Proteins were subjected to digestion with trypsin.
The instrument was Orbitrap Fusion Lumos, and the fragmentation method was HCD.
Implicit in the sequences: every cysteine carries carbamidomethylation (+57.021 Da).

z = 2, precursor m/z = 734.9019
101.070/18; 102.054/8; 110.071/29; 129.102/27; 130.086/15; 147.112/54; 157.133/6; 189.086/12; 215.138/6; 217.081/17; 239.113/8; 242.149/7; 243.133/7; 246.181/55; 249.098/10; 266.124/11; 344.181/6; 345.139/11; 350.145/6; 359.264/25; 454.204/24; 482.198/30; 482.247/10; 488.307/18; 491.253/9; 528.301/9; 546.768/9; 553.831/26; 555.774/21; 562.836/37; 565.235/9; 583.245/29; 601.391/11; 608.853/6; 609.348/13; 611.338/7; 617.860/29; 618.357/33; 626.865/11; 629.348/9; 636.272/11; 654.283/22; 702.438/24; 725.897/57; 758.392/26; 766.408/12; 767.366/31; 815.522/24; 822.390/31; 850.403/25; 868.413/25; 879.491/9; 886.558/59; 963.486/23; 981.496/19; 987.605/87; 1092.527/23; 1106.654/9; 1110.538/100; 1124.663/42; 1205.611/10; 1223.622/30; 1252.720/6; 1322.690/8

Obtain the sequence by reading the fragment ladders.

Neutral mass 1467.789 Da (precursor m/z 734.9019, 2+).

Series: y; read from: C-terminus; start: water plus a proton (19.018):
y1 147.112: +128.094 = K
y2 246.181: +99.069 = V
y3 359.264: +113.083 = L/I
y4 488.307: +129.043 = E
y5 601.391: +113.084 = L/I
y6 702.438: +101.047 = T
y7 815.522: +113.084 = L/I
y8 886.558: +71.036 = A
y9 987.605: +101.047 = T
y10 1124.663: +137.058 = H
y11 1252.720: +128.057 = Q
Difference between MH+ and the last y ion: 216.08 = perhaps D + T, or E + S (order unknown)

b-ion ladder, read starting at the N-terminus, from a single proton (1.007):
b2 217.081: +216.074 = perhaps D + T, or E + S (order unknown)
b3 345.139: +128.058 = Q
b4 482.198: +137.059 = H
b5 583.245: +101.047 = T
b6 654.283: +71.038 = A
b7 767.366: +113.083 = L/I
b8 868.413: +101.047 = T
b9 981.496: +113.083 = L/I
b10 1110.538: +129.042 = E
b11 1223.622: +113.084 = L/I
b12 1322.690: +99.068 = V
How far from the last b ion to MH+ minus water? 128.10 = K

From these steps alone: (216.074 Da)QHTALTLELVK. Each L may be isoleucine.

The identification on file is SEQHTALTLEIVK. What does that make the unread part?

216.074: SE, 216.075 by calculation
Total: 1467.793 Da calculated, 1467.789 Da from the precursor.

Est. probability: 0.99
Explained peaks: 101.070 = immonium Q; 102.054 = immonium E; 110.071 = immonium H; 129.102 = y1-H2O+; 130.086 = y1-NH3+; 147.112 = y1+; 189.086 = a2+; 215.138 = internal-LT; 217.081 = b2+; 239.113 = internal-HT; 243.133 = internal-LE; 246.181 = y2+; 266.124 = internal-QH; 344.181 = internal-TLE; 345.139 = b3+; 359.264 = y3+; 454.204 = a4+; 482.198 = b4+; 482.247 = b9-H2O++; 488.307 = y4+; 491.253 = b9++; 546.768 = b10-H2O++; 553.831 = y10-H2O++; 555.774 = b10++; 562.836 = y10++; 565.235 = b5-H2O+; 583.245 = b5+; 601.391 = y5+; 617.860 = y11-H2O++; 618.357 = y11-NH3++; 626.865 = y11++; 636.272 = b6-H2O+; 654.283 = b6+; 702.438 = y6+; 725.897 = p-H2O++; 767.366 = b7+; 815.522 = y7+; 850.403 = b8-H2O+; 868.413 = b8+; 886.558 = y8+; 963.486 = b9-H2O+; 981.496 = b9+; 987.605 = y9+; 1092.527 = b10-H2O+; 1106.654 = y10-H2O+; 1110.538 = b10+; 1124.663 = y10+; 1205.611 = b11-H2O+; 1223.622 = b11+; 1252.720 = y11+; 1322.690 = b12+